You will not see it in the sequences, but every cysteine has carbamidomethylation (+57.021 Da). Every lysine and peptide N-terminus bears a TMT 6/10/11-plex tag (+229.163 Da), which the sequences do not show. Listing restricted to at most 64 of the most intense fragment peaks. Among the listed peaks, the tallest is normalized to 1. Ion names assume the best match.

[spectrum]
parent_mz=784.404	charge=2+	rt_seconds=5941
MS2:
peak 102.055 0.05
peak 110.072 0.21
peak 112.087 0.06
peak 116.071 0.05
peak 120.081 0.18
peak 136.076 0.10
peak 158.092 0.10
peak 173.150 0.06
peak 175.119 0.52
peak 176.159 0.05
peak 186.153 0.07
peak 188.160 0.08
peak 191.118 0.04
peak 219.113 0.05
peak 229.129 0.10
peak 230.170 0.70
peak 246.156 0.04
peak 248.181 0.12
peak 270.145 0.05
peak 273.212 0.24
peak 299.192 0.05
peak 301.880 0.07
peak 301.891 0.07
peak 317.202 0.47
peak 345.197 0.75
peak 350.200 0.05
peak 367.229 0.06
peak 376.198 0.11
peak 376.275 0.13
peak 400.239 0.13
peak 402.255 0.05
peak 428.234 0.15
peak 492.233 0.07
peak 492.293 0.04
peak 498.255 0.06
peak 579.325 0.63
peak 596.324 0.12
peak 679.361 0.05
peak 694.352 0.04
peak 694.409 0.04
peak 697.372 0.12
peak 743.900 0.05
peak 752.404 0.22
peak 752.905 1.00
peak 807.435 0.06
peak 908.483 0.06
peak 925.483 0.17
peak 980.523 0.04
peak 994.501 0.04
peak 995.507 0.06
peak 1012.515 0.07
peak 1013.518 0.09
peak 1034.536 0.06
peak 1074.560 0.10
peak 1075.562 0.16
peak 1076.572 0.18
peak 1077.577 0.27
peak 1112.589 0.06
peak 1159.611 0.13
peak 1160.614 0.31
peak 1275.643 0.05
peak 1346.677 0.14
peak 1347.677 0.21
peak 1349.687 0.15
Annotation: 112.087 = Imm-R-NH3; 120.081 = Imm-F; 158.092 = y(1)-NH3; 175.119 = y(1); 229.129 = y(2)-NH3; 230.170 = tag ion; 246.156 = y(2); 270.145 = int PAT; 317.202 = a(1); 345.197 = b(1); 376.198 = y(3)-NH3; 428.234 = b(2)-CH4SO; 492.233 = b(2); 492.293 = y(4); 498.255 = int PATID; 579.325 = y(5); 596.324 = b(4)-CH4SO; 694.352 = y(6); 697.372 = b(5)-CH4SO; 752.404 = prec-CH4SO(2+); 807.435 = y(7); 908.483 = y(8); 925.483 = b(7)-CH4SO; 1012.515 = b(8)-CH4SO; 1013.518 = b(8)-CH4SO iso1; 1076.572 = y(10); 1159.611 = y(11)-CH4SO
Assignment: DM[Oxidation]PATIDSVFAR, 99%
Mods: oxidation on M2
Formula: C65[13C]4H111N16[15N]O22S
Cleavages seen: 9 of 11
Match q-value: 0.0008
Source protein: Nebulette (Nebl, Q0II04)
Measured neutral mass: 1566.793 Da
Stretches of unproven order: P3-A4, V9-F10

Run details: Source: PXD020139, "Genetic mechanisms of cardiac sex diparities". The sample under study is from Mus musculus. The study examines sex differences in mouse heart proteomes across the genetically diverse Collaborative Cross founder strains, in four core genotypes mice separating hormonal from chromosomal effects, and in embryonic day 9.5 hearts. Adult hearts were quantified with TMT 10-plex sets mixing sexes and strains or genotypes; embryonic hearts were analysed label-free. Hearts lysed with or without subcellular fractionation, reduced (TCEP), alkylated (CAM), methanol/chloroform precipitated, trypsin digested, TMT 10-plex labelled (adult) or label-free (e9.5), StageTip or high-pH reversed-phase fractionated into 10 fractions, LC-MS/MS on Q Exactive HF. The sample: material: heart; mixed conditions: sexes and strains or genotypes in one TMT set; fraction: 3. Enzyme: trypsin. For these measurements the instrument was Q Exactive HF and fragmentation was done by HCD.